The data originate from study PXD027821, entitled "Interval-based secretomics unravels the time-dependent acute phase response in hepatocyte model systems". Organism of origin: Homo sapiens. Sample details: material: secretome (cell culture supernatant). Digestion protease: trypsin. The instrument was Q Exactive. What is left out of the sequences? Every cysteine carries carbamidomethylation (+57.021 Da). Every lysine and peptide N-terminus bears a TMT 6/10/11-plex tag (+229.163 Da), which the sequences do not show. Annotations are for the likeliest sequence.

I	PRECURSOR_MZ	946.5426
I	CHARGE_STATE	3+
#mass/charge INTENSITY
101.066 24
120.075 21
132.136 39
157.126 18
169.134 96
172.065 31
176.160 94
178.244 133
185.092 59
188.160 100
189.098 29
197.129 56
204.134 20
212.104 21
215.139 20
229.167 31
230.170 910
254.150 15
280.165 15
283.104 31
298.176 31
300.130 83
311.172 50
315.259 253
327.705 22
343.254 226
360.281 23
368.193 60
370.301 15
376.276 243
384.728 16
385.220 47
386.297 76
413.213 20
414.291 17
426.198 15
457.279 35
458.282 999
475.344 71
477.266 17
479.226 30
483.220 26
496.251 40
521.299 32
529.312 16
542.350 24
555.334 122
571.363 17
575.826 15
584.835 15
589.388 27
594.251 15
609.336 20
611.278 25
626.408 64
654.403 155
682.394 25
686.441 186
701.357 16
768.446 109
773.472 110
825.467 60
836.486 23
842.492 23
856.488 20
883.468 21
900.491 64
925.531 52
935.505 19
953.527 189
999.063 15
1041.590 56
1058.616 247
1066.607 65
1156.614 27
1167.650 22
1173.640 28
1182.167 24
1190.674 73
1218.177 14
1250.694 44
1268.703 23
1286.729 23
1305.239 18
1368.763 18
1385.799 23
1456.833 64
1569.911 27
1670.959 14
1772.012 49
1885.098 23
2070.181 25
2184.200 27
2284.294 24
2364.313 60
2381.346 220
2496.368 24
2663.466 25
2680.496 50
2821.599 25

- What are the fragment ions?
  m/z 169.134: internal-PV-CO
m/z 185.092: internal-SP
m/z 197.129: internal-PV
m/z 212.104: internal-PN
m/z 215.139: internal-IT
m/z 230.170: whole tag
m/z 300.130: internal-NGQ
m/z 311.172: internal-PVN
m/z 315.259: a1
m/z 343.254: b1
m/z 368.193: internal-PVNG
m/z 376.276: y1
m/z 385.220: internal-LDR
m/z 413.213: internal-NGQI
m/z 426.198: internal-DPVN
m/z 458.282: b2
m/z 475.344: y2
m/z 496.251: internal-PVNGQ
m/z 521.299: y7-NH3^2
m/z 555.334: b3
m/z 589.388: y3
m/z 609.336: internal-PVNGQI
m/z 626.408: a4
m/z 654.403: b4
m/z 686.441: y4
m/z 768.446: b5
m/z 773.472: y5
m/z 825.467: b6
m/z 925.531: a7
m/z 953.527: b7
m/z 1041.590: y7-NH3
m/z 1058.616: y7
m/z 1066.607: b8
m/z 1156.614: y8-NH3
m/z 1167.650: b9
m/z 1173.640: y8
m/z 1182.167: y20-NH3^2
m/z 1190.674: y20^2
m/z 1250.694: b10-H2O
m/z 1268.703: b10
m/z 1286.729: y9
m/z 1368.763: y10-NH3
m/z 1385.799: y10
m/z 1456.833: y11
m/z 1569.911: y12
m/z 1670.959: y13
m/z 1772.012: y14
m/z 1885.098: y15
m/z 2070.181: y17
m/z 2184.200: y18

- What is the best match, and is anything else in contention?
  IDPVNGQITTIAVLDRESPNVK
Probability correct: 99%

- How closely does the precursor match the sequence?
  Calculated m/z 946.5427 implies an error of -0.2 ppm.

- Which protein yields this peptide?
  Cadherin-2 (CDH2, P19022), residues 546 to 567.